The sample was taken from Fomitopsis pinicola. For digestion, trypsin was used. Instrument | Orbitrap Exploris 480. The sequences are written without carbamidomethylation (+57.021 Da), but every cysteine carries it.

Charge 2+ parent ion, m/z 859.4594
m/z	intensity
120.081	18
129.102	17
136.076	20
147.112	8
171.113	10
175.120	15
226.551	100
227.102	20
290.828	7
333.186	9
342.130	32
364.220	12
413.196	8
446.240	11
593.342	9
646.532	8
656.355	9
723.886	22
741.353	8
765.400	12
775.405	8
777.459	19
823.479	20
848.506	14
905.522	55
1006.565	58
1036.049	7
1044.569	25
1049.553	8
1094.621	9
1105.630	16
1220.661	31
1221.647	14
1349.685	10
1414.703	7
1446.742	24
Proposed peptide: IGTPEDVTGAAIFLASR
Confidence: 99%
PTMs: none
Elemental formula: C76H124N20O25
Precursor error: -0.2 ppm
Share of listed intensity explained: 55%
Bond coverage: 12 of 16
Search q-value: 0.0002
Observed mass: 1716.904 Da
Ion assignments:
m/z 1006.565: y10
m/z 905.522: y9
m/z 342.130: internal PED
m/z 1220.661: y12
m/z 1446.742: y14
m/z 723.886: y14++
m/z 227.102: internal PE
m/z 777.459: y7
m/z 120.081: imm(F)
m/z 1105.630: y11
m/z 175.120: y1
m/z 848.506: y8
m/z 765.400: y15-H2O++
m/z 1349.685: y13
m/z 171.113: b2
m/z 333.186: y3
m/z 593.342: y5